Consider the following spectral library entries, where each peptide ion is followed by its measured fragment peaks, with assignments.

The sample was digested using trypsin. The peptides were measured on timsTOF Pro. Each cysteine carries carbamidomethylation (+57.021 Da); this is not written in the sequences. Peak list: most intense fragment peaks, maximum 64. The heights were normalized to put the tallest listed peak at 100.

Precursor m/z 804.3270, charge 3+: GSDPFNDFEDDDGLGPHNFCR
[
2410.967 = 100 [parent]
2151.885 = 91 [y18]
2266.915 = 25 [y19]
2392.948 = 21
1907.767 = 12 [y16]
1531.625 = 11 [y13]
1793.723 = 11 [y15]
1678.695 = 10 [y14]
2054.831 = 7 [y17]
2375.943 = 5
1402.577 = 5 [y12]
2134.856 = 5 [y18-NH3]
2155.895 = 5
2408.077 = 4
1513.616 = 3 [y13-H2O]
1057.497 = 3 [y9]
2266.934 = 3
2249.884 = 3 [y19-NH3]
618.252 = 3 [b6]
2416.206 = 2
1607.171 = 2
887.392 = 2
733.278 = 2 [b7]
2064.806 = 2
504.208 = 2 [b5]
1287.557 = 2 [y11]
880.349 = 2 [b8]
2353.946 = 1 [y20]
474.199 = 1 [int DPFN]
596.257 = 1 [y4]
601.224 = 1 [b6-NH3]
887.396 = 1 [y7]
716.256 = 1 [b7-NH3]
2410.263 = 1
600.237 = 1 [b6-H2O]
863.326 = 1 [b8-NH3]
]
Probability correct: 99%

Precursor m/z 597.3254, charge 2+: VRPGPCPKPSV
[
892.479 = 100 [b8]
781.409 = 62
667.332 = 58 [b6]
1194.644 = 20
639.336 = 19 [a6]
938.477 = 16 [y9]
637.308 = 15 [int PGPCPK]
831.390 = 13
526.243 = 12
576.324 = 12
527.317 = 11 [y5]
928.452 = 10
412.162 = 8 [int PGPC]
548.292 = 8
540.261 = 8
456.169 = 7
481.773 = 7
495.269 = 6 [b9²⁺]
524.327 = 6
641.321 = 6
547.791 = 6 [y10²⁺]
384.169 = 6
302.169 = 6 [y3]
703.301 = 6
590.271 = 6
539.273 = 5 [y10-NH3²⁺]
373.185 = 5
400.674 = 5
530.183 = 5
312.636 = 5
439.704 = 5
566.443 = 5
502.175 = 4
841.428 = 4 [y8]
529.800 = 4
308.173 = 4
303.141 = 4
530.198 = 4
533.722 = 4
440.218 = 4
463.176 = 4
410.236 = 4 [int PKPS]
684.780 = 4
668.367 = 4
813.394 = 4
239.148 = 4 [b2-NH3]
496.161 = 4
505.216 = 4
583.361 = 4
690.409 = 4
730.275 = 4
449.256 = 3
781.459 = 3
348.120 = 3
393.206 = 3
523.252 = 3
575.178 = 3
663.301 = 3
822.392 = 3
213.119 = 3
266.147 = 3
494.232 = 3
574.797 = 3
692.387 = 3
]
Probability correct: 99%

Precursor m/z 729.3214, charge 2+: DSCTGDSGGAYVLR
[
1456.699 = 100
1456.767 = 26
1437.690 = 25
2184.645 = 17
822.447 = 17 [y8]
1439.618 = 16
966.490 = 16
1456.588 = 15
1255.577 = 14 [y12]
994.491 = 14 [y10]
1095.534 = 14 [y11]
937.475 = 13 [y9]
719.352 = 11
1392.708 = 10
735.418 = 9 [y7]
1437.772 = 8
473.209 = 7
362.174 = 5
674.807 = 5
1208.629 = 5
671.807 = 5 [y13²⁺]
909.461 = 4
491.214 = 4
781.410 = 4
620.285 = 4
1212.530 = 4
548.237 = 4
655.337 = 3
687.844 = 3
475.240 = 3
635.342 = 3
1028.462 = 3
574.278 = 3
445.179 = 3
726.378 = 3
463.223 = 3
618.817 = 3
636.191 = 3 [b6]
612.299 = 3
721.744 = 3
573.778 = 2
697.328 = 2
611.250 = 2
1055.586 = 2
1078.531 = 2 [y11-NH3]
556.808 = 2
768.345 = 2
941.507 = 2
306.115 = 2
310.159 = 2
664.797 = 2
682.310 = 2
271.139 = 2
715.190 = 2
551.271 = 2
598.293 = 2
619.282 = 2 [y12-H2O²⁺]
674.828 = 2
794.960 = 2
585.346 = 2
725.135 = 2
1077.512 = 2
344.168 = 2
363.105 = 2
]
Probability correct: 99%